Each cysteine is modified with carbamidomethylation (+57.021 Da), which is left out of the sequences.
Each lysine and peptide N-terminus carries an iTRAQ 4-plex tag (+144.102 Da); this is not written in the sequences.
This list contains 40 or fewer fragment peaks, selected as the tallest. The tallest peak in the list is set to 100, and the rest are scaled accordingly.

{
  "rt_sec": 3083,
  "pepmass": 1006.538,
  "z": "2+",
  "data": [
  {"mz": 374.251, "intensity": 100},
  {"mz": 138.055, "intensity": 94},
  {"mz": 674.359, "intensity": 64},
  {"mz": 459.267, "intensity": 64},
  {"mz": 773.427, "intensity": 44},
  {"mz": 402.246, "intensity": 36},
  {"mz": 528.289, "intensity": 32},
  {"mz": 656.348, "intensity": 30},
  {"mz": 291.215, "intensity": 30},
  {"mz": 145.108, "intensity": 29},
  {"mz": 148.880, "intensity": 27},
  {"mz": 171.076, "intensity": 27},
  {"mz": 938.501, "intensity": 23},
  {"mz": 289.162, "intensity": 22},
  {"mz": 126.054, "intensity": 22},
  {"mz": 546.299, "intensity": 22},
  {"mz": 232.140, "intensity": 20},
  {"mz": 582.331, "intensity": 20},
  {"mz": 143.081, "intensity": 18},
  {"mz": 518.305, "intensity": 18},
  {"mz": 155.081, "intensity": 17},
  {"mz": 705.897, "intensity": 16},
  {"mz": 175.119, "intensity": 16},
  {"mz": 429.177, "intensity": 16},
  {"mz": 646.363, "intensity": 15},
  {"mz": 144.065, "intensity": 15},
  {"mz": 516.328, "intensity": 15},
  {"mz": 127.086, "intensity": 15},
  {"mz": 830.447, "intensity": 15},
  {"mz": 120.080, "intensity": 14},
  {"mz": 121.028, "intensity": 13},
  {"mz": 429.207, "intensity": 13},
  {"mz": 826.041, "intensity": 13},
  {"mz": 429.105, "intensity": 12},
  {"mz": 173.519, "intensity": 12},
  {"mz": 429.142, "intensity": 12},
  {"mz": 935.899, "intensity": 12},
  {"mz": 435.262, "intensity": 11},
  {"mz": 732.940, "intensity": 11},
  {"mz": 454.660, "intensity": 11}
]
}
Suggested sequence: SGLGSQVGLM(ox)PGSVGPVGPR
Certainty: fairly high
Alternative assignments: SGLGSQVGLMP(ox)GSVGPVGPR, very low
Mods: oxidation on M10; Molecular formula: C83[13C]3H146N25[15N]O27S; Share of listed intensity explained: 57%; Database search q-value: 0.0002; Protein's organism: Homo sapiens; Order taken from the database: L9-V14, G15-P19
Ions assigned under the best match:
mz,ion
127.086,internal PG-CO
145.108,cleaved tag
155.081,internal PG
175.119,y(1)
232.140,b(1)
289.162,b(2)
374.251,a(3)
402.246,b(3)
459.267,b(4)
518.305,a(5)
528.289,b(5)-H2O
546.299,b(5)
582.331,y(6)
646.363,a(6)
656.348,b(6)-H2O
674.359,b(6)
773.427,b(7)
830.447,b(8)

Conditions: Taxon: Homo sapiens. Experimental condition: material: brain vessel tissue; groups in itraq mix: control and three intracranial aneurysm subgroups (pooled). The protein sample was treated with trypsin for digestion. Spectra were recorded on LTQ Orbitrap using HCD fragmentation.